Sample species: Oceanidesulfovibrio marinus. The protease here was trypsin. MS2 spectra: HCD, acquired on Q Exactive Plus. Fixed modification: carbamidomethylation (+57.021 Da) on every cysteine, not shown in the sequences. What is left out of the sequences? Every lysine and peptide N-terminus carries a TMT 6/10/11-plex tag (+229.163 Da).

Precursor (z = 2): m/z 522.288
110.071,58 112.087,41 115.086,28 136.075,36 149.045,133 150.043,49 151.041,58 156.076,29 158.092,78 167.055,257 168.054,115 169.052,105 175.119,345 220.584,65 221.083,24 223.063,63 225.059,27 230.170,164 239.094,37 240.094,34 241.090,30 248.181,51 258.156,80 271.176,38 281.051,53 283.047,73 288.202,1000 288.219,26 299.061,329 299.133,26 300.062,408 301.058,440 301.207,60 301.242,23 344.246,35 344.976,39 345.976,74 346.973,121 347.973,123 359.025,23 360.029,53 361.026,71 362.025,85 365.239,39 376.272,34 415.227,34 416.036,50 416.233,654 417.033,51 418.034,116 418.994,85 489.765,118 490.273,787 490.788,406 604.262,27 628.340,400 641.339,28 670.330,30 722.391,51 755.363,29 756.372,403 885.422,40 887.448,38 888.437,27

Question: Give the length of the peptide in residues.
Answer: Length: 7 residues.

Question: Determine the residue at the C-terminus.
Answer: The residue is arginine (R).

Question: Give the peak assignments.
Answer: 175.119 is y1 +R | 288.202 is y2 +L | 628.340 is y5 +PQD | 301.207 is b1 +A | 416.233 is b2 +D | 641.339 is b4 +PQ | 756.372 is b5 +D | 158.092 is y1-NH3 | 271.176 is y2-NH3 | 112.087 is imm(R-NH3) | 230.170 is cleaved tag

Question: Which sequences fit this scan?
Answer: ADPQDLR
Est. probability: 95%

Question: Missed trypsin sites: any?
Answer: The peptide contains none.

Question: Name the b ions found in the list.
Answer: b1, b2, b4 and b5.

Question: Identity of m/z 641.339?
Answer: The ion observed at m/z 641.339 is b4. It represents the first 4 residues (ADPQ), charge 1+.